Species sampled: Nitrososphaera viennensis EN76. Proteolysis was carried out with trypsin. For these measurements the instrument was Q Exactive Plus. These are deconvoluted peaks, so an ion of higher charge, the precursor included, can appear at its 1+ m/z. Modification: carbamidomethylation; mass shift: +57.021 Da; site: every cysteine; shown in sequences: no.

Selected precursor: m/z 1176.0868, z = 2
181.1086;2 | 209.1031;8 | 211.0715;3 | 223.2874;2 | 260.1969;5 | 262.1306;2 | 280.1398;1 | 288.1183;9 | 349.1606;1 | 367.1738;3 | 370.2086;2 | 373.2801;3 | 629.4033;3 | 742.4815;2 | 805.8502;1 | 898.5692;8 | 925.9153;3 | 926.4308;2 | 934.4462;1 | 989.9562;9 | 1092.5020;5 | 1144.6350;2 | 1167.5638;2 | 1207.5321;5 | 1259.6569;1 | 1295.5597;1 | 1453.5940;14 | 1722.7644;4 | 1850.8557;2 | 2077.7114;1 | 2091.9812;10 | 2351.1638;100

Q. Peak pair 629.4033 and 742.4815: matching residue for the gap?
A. The gap is 113.0782, which matches leucine or isoleucine (L/I), residue mass 113.0841.

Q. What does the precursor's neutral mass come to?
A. Multiplying (m/z − 1.00728) by 2 gives a neutral mass of 2350.159 Da.

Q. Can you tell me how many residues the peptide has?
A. Length: 21 residues.

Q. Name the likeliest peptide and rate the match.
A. {"HAASPEVREDDMDGVIQQILK": 0.99}

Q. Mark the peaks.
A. a2 = 181.1086; b2 = 209.1031; y2 = 260.1969; b3-H2O = 262.1306; b3 = 280.1398; b4-H2O = 349.1606; b4 = 367.1738; internal-IQQ = 370.2086; y3 = 373.2801; y5 = 629.4033; y6 = 742.4815; y8 = 898.5692; b17(2+) = 925.9153; b18(2+) = 989.9562; b10 = 1092.5020; y10 = 1144.6350; p-NH3(2+) = 1167.5638; b11 = 1207.5321; y11 = 1259.6569; b13 = 1453.5940; b16 = 1722.7644; b17 = 1850.8557; b19 = 2091.9812; p = 2351.1638

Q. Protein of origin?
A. Uncharacterized protein (NVIE_004790, A0A060HH45), residues 59 to 79.